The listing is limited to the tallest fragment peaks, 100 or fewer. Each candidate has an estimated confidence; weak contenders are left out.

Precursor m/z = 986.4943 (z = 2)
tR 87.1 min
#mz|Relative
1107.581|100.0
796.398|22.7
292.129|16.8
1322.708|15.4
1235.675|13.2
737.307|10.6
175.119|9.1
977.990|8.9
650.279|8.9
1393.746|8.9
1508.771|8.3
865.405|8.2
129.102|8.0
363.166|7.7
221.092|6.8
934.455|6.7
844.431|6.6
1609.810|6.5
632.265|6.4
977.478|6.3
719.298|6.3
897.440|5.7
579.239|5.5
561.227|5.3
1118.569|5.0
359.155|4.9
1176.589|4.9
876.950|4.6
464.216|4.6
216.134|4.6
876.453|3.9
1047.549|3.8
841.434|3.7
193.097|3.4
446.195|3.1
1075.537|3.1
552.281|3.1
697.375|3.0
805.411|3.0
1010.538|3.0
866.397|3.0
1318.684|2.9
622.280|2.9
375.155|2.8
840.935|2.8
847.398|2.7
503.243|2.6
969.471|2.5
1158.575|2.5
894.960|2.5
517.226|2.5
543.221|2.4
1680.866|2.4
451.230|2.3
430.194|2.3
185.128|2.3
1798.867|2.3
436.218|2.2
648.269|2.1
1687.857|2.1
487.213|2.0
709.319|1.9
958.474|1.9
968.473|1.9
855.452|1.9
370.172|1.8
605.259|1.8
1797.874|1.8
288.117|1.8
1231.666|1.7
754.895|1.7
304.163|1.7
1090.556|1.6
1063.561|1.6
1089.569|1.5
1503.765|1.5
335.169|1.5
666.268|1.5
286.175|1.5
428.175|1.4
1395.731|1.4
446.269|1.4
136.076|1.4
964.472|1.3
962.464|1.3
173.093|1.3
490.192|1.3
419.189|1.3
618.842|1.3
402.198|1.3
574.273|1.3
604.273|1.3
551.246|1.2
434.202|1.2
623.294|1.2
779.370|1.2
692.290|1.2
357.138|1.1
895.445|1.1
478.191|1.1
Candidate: GYAATDASKPLTPFTFER
Confidence: very high, 99%
Other contenders: none found
Mods: none
Molecular formula: C90H134N22O28
Precursor error: +0.1 ppm
Share of listed intensity explained: 80%
Stretches of unproven order: G1-Y2, P13-F14
Marked peaks: 175.119 = y1, 304.163 = y2, 451.230 = y3, 552.281 = y4, 796.398 = y6, 897.440 = y7, 1010.538 = y8, 1107.581 = y9, 1235.675 = y10, 1322.708 = y11, 1393.746 = y12, 697.375 = y12^2+, 1508.771 = y13, 754.895 = y13^2+, 1609.810 = y14, 805.411 = y14^2+, 1680.866 = y15, 840.935 = y15^2+, 876.453 = y16^2+, 221.092 = b2, 292.129 = b3, 363.166 = b4, 464.216 = b5, 579.239 = b6, 650.279 = b7, 737.307 = b8, 865.405 = b9, 962.464 = b10, 1075.537 = b11, 1176.589 = b12, 1797.874 = b17, 434.202 = y3-NH3, 779.370 = y6-NH3, 1089.569 = y9-H2O, 1090.556 = y9-NH3, 446.195 = b5-H2O, 561.227 = b6-H2O, 632.265 = b7-H2O, 719.298 = b8-H2O, 847.398 = b9-H2O, 1158.575 = b12-H2O, 1503.765 = b15-H2O, 193.097 = a2, 335.169 = a4, 436.218 = a5, 551.246 = a6, 622.280 = a7, 709.319 = a8, 977.478 = parent-H2O^2+, 977.990 = parent-NH3^2+, 173.093 = int AT, 216.134 = int SK, 288.117 = int ATD, 359.155 = int AATD, 402.198 = int DASK, 136.076 = imm(Y), 841.434 = y15^2+ isotope, 876.950 = y16^2+ isotope, 1798.867 = b17 isotope
Probably mixed in: AITPSGQSIALGSTGADTLGR, 2+, precursor 987.02. Ions: 185.128 = b2, 286.175 = b3, 446.269 = y4, 855.452 = b9, 934.455 = y10, 1047.549 = y11, 1231.666 = y13, 1687.857 = y18

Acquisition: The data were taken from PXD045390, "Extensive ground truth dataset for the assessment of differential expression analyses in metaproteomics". The enzyme used for digestion was trypsin. Instrument = Orbitrap Exploris 480; fragmentation = HCD.